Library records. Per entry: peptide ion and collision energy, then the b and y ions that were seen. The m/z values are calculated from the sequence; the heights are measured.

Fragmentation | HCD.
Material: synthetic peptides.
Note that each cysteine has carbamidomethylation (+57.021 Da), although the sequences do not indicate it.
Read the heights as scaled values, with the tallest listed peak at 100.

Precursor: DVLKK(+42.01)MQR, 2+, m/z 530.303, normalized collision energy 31
175.119 23 y1,
215.103 50 b2,
303.178 8 y2,
328.187 7 b3,
366.713 51 y5^2+,
423.255 100 y6^2+,
434.218 30 y3,
472.789 27 y7^2+,
604.324 95 y4,
626.387 9 b5,
732.419 87 y5,
845.503 60 y6

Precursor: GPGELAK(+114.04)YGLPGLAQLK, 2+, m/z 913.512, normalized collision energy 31
147.113 5 y1,
155.081 7 b2,
212.103 5 b3,
260.197 10 y2,
341.146 19 b4,
388.255 8 y3,
454.230 11 b5,
459.293 16 y4,
525.267 12 b6,
572.377 4 y5,
629.398 4 y6,
651.382 2 y11^2+,
686.901 1 y12^2+,
719.888 2 b14^2+,
726.451 100 y7,
743.443 3 y13^2+,
767.405 29 b7,
783.917 2 b15^2+,
836.475 1 y15^2+,
839.535 10 y8,
885.001 5 y16^2+,
896.556 45 y9,
930.468 19 b8,
987.489 6 b9,
1059.620 47 y10,
1100.573 24 b10,
1197.626 2 b11,
1301.758 18 y11,
1367.732 3 b13,
1372.795 16 y12,
1438.769 2 b14,
1485.879 5 y13,
1566.828 1 b15,
1671.943 1 y15

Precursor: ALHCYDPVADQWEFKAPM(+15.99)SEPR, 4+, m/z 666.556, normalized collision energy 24
185.128 1 b2,
272.172 14 y2,
322.187 3 b3,
366.671 15 y6^2+,
380.658 12 b6^2+,
402.189 2 y7^2+,
429.184 54 b7^2+,
465.224 18 y11^3+,
466.237 7 y8^2+,
478.718 22 b8^2+,
482.218 4 b4,
488.246 4 y4,
507.910 6 y12^3+,
514.237 21 b9^2+,
539.771 33 y9^2+,
546.252 2 y13^3+,
569.931 4 y14^3+,
571.750 14 b10^2+,
604.292 58 y10^2+,
635.305 14 y16^3+,
635.780 10 b11^2+,
645.281 5 b5,
697.332 100 y11^2+,
728.819 9 b12^2+,
732.334 20 y6,
760.308 46 b6,
761.361 15 y12^2+,
793.341 2 b13^2+,
803.372 14 y7,
818.875 44 y13^2+,
854.393 86 y14^2+,
857.361 28 b7,
903.928 5 y15^2+,
931.467 3 y8,
952.454 7 y16^2+,
956.429 33 b8,
966.441 3 b16^2+,
1027.467 16 b9,
1078.535 3 y9,
1142.494 8 b10,
1270.552 13 b11

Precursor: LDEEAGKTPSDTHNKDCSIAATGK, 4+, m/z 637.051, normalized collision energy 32
147.113 18 y1,
204.134 29 y2,
229.118 75 b2,
305.182 29 y3,
358.161 18 b3,
376.219 18 y4,
434.547 7 y12^3+,
447.256 46 y5,
468.230 14 y13^3+,
487.203 7 b4,
558.241 4 b5,
560.340 11 y6,
567.934 21 y16^3+,
582.788 14 y11^2+,
601.616 7 y17^3+,
644.314 4 y18^3+,
647.372 11 y7,
651.317 18 y12^2+,
663.322 14 y19^3+,
687.001 39 y20^3+,
691.315 7 b13^2+,
701.841 50 y13^2+,
730.015 29 y21^3+,
743.357 7 b7,
759.354 7 y14^2+,
773.029 50 y22^3+,
781.357 4 b22^3+,
800.364 7 b23^3+,
802.870 11 y15^2+,
807.403 14 y8,
811.371 86 y23^3+,
812.384 36 b15^2+,
844.405 11 b8,
851.397 100 y16^2+,
901.921 46 y17^2+,
922.430 18 y9,
965.968 7 y18^2+,
993.429 4 b18^2+,
994.479 18 y19^2+,
1029.997 11 y20^2+,
1050.525 11 y10,
1143.516 7 b11,
1164.568 14 y11

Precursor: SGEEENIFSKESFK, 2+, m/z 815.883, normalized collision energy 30
145.061 35 b2,
147.113 22 y1,
274.103 74 b3,
294.181 11 y2,
381.213 32 y3,
403.146 36 b4,
510.256 35 y4,
532.189 81 b5,
872.451 5 y7,
1099.578 100 y9,
1228.621 58 y10,
1357.663 21 y11

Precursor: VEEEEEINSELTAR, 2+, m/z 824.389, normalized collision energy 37
175.119 36 y1,
229.118 80 b2,
246.156 14 y2,
347.204 21 y3,
358.161 25 b3,
460.288 36 y4,
487.203 9 b4,
589.330 16 y5,
616.246 4 b5,
676.362 36 y6,
745.289 3 b6,
790.405 100 y7,
903.489 81 y8,
1032.532 65 y9,
1161.575 58 y10,
1290.617 33 y11,
1402.622 3 b12,
1419.660 31 y12,
1548.702 5 y13

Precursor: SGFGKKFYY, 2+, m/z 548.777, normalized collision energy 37
145.061 36 b2,
182.081 100 y1,
292.129 12 b3,
345.145 39 y2,
349.151 8 b4,
376.708 4 b7^2+,
403.216 11 y6^2+,
458.240 7 b8^2+,
476.750 25 y7^2+,
477.246 18 b5,
492.213 3 y3,
505.261 23 y8^2+,
605.341 21 b6,
620.308 28 y4,
748.403 11 y5,
752.409 31 b7,
805.424 45 y6,
915.472 11 b8,
952.493 5 y7,
1009.514 2 y8

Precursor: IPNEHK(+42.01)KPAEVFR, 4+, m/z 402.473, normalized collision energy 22
175.119 1 y1,
322.187 5 y2,
353.198 1 b9^3+,
359.698 2 y6^2+,
396.212 2 b10^3+,
421.256 5 y3,
466.249 2 y11^3+,
498.600 100 y12^3+,
529.293 1 b9^2+,
550.298 3 y4,
577.327 2 y9^2+,
593.814 3 b10^2+,
698.870 3 y11^2+,
718.388 4 y6